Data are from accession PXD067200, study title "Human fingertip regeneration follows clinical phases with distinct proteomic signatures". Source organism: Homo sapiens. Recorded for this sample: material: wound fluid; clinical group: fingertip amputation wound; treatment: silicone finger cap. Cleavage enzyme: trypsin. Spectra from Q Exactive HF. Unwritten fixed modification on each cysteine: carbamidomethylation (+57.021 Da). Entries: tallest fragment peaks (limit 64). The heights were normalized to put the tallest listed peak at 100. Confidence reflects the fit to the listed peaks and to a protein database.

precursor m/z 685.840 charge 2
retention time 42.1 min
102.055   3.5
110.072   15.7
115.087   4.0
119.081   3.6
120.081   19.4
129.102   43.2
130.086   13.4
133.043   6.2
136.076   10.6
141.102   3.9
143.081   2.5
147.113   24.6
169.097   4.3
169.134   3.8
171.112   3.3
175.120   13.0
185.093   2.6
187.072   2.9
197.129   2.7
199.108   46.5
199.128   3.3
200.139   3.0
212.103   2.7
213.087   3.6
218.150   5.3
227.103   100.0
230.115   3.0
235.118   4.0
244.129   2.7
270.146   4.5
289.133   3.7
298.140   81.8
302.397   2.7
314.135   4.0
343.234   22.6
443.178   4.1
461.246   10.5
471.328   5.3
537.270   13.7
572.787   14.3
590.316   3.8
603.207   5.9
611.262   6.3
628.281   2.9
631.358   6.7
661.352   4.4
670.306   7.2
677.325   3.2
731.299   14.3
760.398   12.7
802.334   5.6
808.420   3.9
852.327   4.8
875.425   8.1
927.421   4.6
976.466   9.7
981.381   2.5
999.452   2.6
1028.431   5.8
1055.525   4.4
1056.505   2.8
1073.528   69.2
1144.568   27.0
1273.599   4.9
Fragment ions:
147.113 y1
343.234 y3
471.328 y4
631.358 y5
760.398 y6
875.425 y7
976.466 y8
1073.528 y9
537.270 y9(2+)
1144.568 y10
572.787 y10(2+)
1273.599 y11
227.103 b2
298.140 b3
611.262 b6
1028.431 b9
129.102 y1-H2O
130.086 y1-NH3
1055.525 y9-H2O
1056.505 y9-NH3
199.108 a2
270.146 a3
677.325 precursor-NH3(2+)
141.102 int AP-CO
169.097 int AP
169.134 int PV-CO
197.129 int PV
289.133 int CK
314.135 int PTD
443.178 int PTDE
603.207 int PTDEC
731.299 int PTDECK
102.055 immonium E
133.043 immonium C(cam)
Call: PEAPTDECKPVK (highly likely, 90%)
Protein match: Serotransferrin (TF, P02787)
Protein positions: 351-362
Neutral mass: 1369.665 Da
Stretches of unproven order: P10-V11